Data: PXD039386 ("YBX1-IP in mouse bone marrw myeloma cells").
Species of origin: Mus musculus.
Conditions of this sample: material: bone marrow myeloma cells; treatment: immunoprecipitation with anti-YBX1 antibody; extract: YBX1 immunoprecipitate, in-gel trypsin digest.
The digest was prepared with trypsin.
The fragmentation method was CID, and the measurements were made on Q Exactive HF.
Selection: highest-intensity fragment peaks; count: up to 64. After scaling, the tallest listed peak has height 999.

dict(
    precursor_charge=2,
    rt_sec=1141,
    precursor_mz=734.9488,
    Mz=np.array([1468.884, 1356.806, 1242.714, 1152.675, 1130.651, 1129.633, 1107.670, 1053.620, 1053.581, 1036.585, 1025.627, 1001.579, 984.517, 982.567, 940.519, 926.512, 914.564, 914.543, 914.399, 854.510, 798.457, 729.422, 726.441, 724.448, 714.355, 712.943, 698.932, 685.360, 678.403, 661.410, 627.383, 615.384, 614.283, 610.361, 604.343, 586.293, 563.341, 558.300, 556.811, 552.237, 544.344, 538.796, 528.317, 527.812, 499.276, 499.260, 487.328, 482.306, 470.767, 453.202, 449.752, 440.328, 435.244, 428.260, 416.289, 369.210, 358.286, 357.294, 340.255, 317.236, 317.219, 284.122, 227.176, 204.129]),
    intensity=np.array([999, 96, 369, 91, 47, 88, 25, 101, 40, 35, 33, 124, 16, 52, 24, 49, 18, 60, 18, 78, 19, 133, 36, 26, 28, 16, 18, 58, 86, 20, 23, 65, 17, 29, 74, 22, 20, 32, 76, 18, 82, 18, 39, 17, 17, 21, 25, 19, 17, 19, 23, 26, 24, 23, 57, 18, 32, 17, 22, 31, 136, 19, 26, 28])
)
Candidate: ILLQSK[+57.0215]NAGAVIGK (very likely, 90%)
Mods: carbamidomethylation on K6 | Molecular formula: C65H117N19O19 | Calculated mass: 1467.8773 Da | Explained intensity: 70% | Cleavages seen: 11 of 13 | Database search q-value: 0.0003 | Taxon: Mus musculus
Marked peaks:
| m/z | ion |
|---|---|
| 1468.884 | parent |
| 1242.714 | y12 |
| 317.219 | y3 |
| 729.422 | y8 |
| 1001.579 | y10 |
| 1053.620 | b10 |
| 1152.675 | b11 |
| 1129.633 | y11 |
| 678.403 | y13(2+) |
| 544.344 | y6 |
| 854.510 | b7 |
| 556.811 | y11-NH3(2+) |
| 615.384 | y7 |
| 914.543 | y9 |
| 416.289 | y4 |
| 982.567 | b9 |
| 726.441 | parent-NH3(2+) |
| 1036.585 | b10-NH3 |
| 227.176 | b2 |
| 487.328 | y5 |
| 340.255 | b3 |